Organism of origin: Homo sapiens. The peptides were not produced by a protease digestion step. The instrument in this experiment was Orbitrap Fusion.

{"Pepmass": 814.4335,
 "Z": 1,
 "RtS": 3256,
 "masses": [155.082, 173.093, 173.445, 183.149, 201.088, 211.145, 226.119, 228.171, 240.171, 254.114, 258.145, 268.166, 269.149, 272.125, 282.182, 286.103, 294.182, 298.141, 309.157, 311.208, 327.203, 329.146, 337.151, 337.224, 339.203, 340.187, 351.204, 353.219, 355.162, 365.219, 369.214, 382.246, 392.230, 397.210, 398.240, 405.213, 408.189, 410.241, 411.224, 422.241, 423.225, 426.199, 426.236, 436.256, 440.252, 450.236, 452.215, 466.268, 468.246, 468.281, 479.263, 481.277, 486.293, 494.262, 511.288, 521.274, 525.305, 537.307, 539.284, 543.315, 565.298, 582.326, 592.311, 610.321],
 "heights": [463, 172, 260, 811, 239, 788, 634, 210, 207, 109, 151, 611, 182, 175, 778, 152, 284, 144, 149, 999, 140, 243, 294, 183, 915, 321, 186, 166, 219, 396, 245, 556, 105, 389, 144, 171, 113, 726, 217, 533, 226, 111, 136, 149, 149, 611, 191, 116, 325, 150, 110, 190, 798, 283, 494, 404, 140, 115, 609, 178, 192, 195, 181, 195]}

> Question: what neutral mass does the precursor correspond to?
Take the m/z, subtract 1.00728, multiply what remains by 1, and you get 813.426 Da.

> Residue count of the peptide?
9 residues in total.

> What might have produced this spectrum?
AEAGPLASV
Reliability: 0.99
Runners-up: none

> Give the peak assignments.
173.093 (a2), 201.088 (b2), 258.145 (y3-H2O), 272.125 (b3), 329.146 (b4), 408.189 (b5-H2O), 426.199 (b5), 468.281 (y5-H2O), 486.293 (y5), 511.288 (a6), 521.274 (b6-H2O), 525.305 (y6-H2O), 539.284 (b6), 543.315 (y6), 582.326 (a7), 592.311 (b7-H2O), 610.321 (b7)

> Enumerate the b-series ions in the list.
b2, b3, b4, b5, b6 and b7.

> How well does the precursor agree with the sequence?
Error +3.7 ppm vs. calculated m/z 814.4305.

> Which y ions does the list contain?
y5 and y6.